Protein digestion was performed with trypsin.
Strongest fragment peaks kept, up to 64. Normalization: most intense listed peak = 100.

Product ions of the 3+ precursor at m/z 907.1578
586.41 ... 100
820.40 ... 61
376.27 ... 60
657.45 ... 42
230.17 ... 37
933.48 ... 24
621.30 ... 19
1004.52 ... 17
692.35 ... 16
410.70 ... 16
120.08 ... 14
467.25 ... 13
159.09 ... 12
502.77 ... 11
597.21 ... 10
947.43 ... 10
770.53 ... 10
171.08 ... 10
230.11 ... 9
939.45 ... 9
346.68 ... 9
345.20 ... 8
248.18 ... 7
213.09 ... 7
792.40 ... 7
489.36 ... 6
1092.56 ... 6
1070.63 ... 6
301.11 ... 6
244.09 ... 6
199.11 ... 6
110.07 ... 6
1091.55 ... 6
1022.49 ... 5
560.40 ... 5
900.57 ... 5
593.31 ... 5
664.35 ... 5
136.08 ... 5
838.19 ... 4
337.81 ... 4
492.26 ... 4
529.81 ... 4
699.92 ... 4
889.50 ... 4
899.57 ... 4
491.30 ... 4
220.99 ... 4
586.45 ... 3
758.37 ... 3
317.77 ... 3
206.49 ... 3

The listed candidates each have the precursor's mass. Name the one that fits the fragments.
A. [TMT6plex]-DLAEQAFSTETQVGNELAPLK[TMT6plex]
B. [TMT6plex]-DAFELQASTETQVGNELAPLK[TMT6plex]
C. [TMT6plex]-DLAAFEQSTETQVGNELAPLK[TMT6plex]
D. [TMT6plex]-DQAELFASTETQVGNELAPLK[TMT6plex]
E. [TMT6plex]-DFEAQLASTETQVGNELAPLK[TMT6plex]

Option E. Matched b and y ion counts: 11 for A, 13 for B, 11 for C, 12 for D and 15 for E.

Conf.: very strong
Identified fragments: 376.27: y1 +K[TMT6plex]; 489.36: y2 +L; 586.41: y3 +P; 657.45: y4 +A; 770.53: y5 +L; 899.57: y6 +E; 1070.63: y8 +GN; 345.20: b1 +[TMT6plex]-D; 492.26: b2 +F; 621.30: b3 +E; 692.35: b4 +A; 820.40: b5 +Q; 933.48: b6 +L; 1004.52: b7 +A; 1091.55: b8 +S; 593.31: a3; 664.35: a4; 792.40: a5; 230.11: internal TQ; 244.09: internal NE; 301.11: internal GNE; 120.08: imm. F; 230.17: cleaved tag; 1092.56: b8 13C